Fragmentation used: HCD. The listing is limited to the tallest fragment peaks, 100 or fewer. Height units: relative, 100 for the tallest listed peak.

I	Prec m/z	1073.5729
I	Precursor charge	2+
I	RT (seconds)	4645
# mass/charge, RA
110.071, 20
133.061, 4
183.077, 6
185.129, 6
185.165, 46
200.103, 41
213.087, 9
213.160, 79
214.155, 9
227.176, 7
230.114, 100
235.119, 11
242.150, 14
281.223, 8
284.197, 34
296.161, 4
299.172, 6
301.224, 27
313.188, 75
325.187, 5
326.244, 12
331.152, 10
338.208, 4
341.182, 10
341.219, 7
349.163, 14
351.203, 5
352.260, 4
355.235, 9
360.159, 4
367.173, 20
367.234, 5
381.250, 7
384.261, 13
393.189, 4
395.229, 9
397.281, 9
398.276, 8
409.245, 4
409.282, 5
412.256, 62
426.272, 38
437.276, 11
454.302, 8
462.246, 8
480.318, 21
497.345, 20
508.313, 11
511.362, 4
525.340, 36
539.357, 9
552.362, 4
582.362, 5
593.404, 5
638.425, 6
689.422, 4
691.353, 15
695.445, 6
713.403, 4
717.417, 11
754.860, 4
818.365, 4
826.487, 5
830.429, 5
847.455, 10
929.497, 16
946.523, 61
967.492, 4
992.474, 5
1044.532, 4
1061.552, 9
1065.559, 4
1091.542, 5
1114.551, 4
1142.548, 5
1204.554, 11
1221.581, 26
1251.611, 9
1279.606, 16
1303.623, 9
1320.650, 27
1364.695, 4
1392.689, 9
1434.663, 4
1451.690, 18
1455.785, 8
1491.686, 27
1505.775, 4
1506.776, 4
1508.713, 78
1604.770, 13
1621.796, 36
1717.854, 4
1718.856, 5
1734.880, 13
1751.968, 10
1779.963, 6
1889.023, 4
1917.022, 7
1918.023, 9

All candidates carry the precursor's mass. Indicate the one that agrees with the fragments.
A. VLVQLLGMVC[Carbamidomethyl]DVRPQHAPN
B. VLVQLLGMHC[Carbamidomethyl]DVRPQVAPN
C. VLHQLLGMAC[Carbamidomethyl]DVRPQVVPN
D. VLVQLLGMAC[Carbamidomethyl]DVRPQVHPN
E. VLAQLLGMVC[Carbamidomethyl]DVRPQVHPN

E - VLAQLLGMVC[Carbamidomethyl]DVRPQVHPN. Ion matches (b and y): 5 for A, 5 for B, 6 for C, 13 for D and 25 for E.

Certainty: fairly confident, 90%
Fragment matches:
- 230.11: y2
- 213.16: b2
- 1508.71: y13
- 313.19: int. LAQ
- 412.26: b4
- 946.52: y8
- 185.17: a2
- 200.10: int. AQ
- 426.27: int. LAQL
- 525.34: b5
- 1621.80: y14
- 284.20: b3
- 1320.65: y11
- 1491.69: y13-NH3
- 1221.58: y10
- 497.35: a5
- 367.17: y3
- 110.07: immonium H
- 1451.69: y12
- 929.50: y8-NH3
- 691.35: y6
- 242.15: int. QL
- 349.16: y3-H2O
- 1604.77: y14-NH3
- 1734.88: y15
- 384.26: a4
- 235.12: int. HP
- 508.31: b5-NH3
- 1204.55: y10-NH3
- 847.46: y7
- 1751.97: a16
- 214.16: int. QL-CO
- 1061.55: y9
- 213.09: y2-NH3
- 1918.02: b17 M+1
- 355.24: int. QLL
- 395.23: b4-NH3
- 1303.62: y11-NH3
- 462.25: int. PQVH
- 1455.79: b13
- 1917.02: b17
- 227.18: int. LL
- 695.45: b7
- 185.13: int. LA
- 638.43: b6
- 1779.96: b16
- 826.49: b8
- 830.43: y7-NH3
- 325.19: int. PQV
- 1718.86: y15-NH3 M+1
- 1434.66: y12-NH3
- 1044.53: y9-NH3
- 1717.85: y15-NH3
- 754.86: y13++
- 967.49: y17++
- 133.06: y1
- 1889.02: a17